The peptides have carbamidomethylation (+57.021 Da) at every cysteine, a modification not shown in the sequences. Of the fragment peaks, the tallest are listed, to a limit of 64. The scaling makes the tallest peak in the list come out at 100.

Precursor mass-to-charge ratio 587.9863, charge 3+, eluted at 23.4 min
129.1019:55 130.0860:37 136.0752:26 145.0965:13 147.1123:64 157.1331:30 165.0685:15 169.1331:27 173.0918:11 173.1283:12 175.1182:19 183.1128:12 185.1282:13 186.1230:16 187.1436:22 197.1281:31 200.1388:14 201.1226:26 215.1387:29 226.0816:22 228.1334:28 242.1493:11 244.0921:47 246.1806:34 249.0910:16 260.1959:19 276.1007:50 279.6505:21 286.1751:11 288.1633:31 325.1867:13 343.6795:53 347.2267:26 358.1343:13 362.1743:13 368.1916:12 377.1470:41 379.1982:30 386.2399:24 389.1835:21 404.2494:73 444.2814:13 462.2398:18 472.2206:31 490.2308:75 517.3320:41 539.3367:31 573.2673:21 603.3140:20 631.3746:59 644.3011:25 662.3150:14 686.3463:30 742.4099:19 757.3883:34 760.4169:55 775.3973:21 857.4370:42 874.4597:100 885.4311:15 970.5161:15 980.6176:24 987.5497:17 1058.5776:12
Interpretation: LTM[Oxidation]QITALNENLGTVK
Confidence: near certain
Modified residues: oxidation on M3; Share of listed intensity explained: 76%; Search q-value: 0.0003; Protein's organism: Homo sapiens; Neutral mass: 1760.937 Da; Residues the ladder does not order: L1-T2
Annotation: 129.1019 is y1-18; 130.0860 is y1-17; 145.0965 is internal-TA-28; 147.1123 is y1; 157.1331 is internal-AL-28; 173.0918 is internal-TA; 173.1283 is internal-TV-28; 183.1128 is internal-TV-18; 185.1282 is internal-AL; 187.1436 is a2; 197.1281 is b2-18; 200.1388 is internal-LN-28; 201.1226 is internal-TV; 215.1387 is b2; 226.0816 is internal-NE-18; 228.1334 is internal-LN; 242.1493 is internal-QI; 244.0921 is internal-NE; 246.1806 is y2; 249.0910 is internal-TM[Oxidation]; 276.1007 is internal-M[Oxidation]Q; 286.1751 is internal-ITA; 347.2267 is y3; 358.1343 is internal-NEN; 362.1743 is b3; 377.1470 is internal-TM[Oxidation]Q; 386.2399 is y4-18; 389.1835 is internal-M[Oxidation]QI; 404.2494 is y4; 462.2398 is a4; 472.2206 is b4-18; 490.2308 is b4; 517.3320 is y5; 603.3140 is b5; 631.3746 is y6; 686.3463 is b6-18; 742.4099 is y7-18; 757.3883 is b7-18; 760.4169 is y7; 775.3973 is b7; 857.4370 is y8-17; 874.4597 is y8; 970.5161 is y9-17; 987.5497 is y9; 1058.5776 is y10

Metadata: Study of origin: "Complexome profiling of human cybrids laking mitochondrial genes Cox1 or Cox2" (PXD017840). The biological material was derived from Homo sapiens. Experimental condition: run type: fraction series; strain: 143B osteosarcoma-derived cybrid; genotype: lacking mitochondrial MT-CO1 (Cox1); extract: blue-native gel slice, in-gel tryptic digest; fraction: 36. Proteins were proteolysed with trypsin. For these measurements the instrument was Q Exactive and fragmentation was done by HCD.